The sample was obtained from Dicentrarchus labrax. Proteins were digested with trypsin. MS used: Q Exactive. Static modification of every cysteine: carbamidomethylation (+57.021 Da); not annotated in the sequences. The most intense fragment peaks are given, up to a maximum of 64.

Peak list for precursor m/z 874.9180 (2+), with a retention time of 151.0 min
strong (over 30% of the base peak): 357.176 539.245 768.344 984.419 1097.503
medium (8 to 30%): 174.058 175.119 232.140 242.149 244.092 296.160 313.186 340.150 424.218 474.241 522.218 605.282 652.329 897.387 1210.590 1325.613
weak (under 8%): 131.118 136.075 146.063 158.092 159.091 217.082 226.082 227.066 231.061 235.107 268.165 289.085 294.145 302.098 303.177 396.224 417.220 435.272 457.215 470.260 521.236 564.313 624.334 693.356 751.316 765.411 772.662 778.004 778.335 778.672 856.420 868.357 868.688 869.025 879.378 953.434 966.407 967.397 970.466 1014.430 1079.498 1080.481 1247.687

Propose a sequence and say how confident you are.
1. (pyro)-QALQDLLSEYMGNAGR (firm, 99%)

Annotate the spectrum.
136.08 = Y immonium, 158.09 = y1-NH3, 175.12 = y1, 217.08 = int. SE, 232.14 = y2, 242.15 = int. LQ, 244.09 = int. QD, 268.17 = a3, 296.16 = b3, 303.18 = y3, 313.19 = int. ALQ, 357.18 = int. LQD, 396.22 = a4, 417.22 = y4, 424.22 = b4, 457.22 = y5-NH3, 470.26 = int. LQDL, 474.24 = y5, 521.24 = b5-H2O, 522.22 = b5-NH3, 539.25 = b5, 605.28 = y6, 624.33 = a6, 652.33 = b6, 751.32 = y7-NH3, 765.41 = b7, 768.34 = y7, 879.38 = y8-H2O, 897.39 = y8, 966.41 = y9-H2O, 967.40 = y9-NH3, 984.42 = y9, 1079.50 = y10-H2O, 1080.48 = y10-NH3, 1097.50 = y10, 1210.59 = y11, 1325.61 = y12

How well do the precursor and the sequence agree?
m/z (calc) = 874.9172; error = +0.9 ppm.

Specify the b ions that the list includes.
b3, b4, b5, b6 and b7.

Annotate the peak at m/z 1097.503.
Peak m/z 1097.503 -> y10: the last 10 residues (LSEYMGNAGR), charge 1+.

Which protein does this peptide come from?
Catenin alpha-1 (A0A8C4HU34), residues 350 to 365; it is shared, with other genes numbering 5.